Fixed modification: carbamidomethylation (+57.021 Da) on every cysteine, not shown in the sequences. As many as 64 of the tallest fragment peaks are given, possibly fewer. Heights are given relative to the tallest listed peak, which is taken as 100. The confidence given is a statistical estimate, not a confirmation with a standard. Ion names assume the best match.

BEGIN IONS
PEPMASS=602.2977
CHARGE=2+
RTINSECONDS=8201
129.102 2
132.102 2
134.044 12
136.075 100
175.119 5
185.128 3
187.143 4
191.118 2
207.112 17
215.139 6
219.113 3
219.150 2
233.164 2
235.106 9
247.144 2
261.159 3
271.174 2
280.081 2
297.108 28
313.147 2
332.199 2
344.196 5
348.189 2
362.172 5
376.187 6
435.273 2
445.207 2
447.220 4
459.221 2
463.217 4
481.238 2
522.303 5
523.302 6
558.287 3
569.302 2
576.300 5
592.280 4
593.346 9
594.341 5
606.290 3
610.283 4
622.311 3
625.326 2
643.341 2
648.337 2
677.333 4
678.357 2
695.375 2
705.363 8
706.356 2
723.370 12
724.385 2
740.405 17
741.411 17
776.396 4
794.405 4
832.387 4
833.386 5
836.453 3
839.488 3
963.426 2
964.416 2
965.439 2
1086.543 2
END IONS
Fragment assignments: 134.044 is y1 +D | 297.108 is y2 +Y | 215.139 is b2 +IT | 576.300 is b5 +FVD | 723.370 is b6 +F | 836.453 is b7 +I | 463.217 is y4-H2O | 610.283 is y5-H2O | 344.196 is b3-H2O | 558.287 is b5-H2O | 705.363 is b6-H2O | 187.143 is a2 | 695.375 is a6 | 185.128 is int. IA | 207.112 is int. AY-CO | 219.150 is int. FV-CO | 233.164 is int. FI-CO | 235.106 is int. AY | 247.144 is int. FV | 261.159 is int. FI | 332.199 is int. FIA | 348.189 is int. TFV | 362.172 is int. FVD | 376.187 is int. DFI | 447.220 is int. DFIA | 136.075 is imm(Y)
Leading candidate: ITFVDFIAYD
Confidence: 0.50
Could also be: ITFVDFLAYD [0.50]
These differ only by I and L, which have the same mass.

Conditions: The sample derives from Cricetulus griseus. The sample: strain: CHO-K1 (monoclonal antibody producing); material: cells; medium: SFM-II; treatment: temperature shift to 31 °C. Proteolysis: trypsin. Spectra from Orbitrap Eclipse, fragmentation method HCD.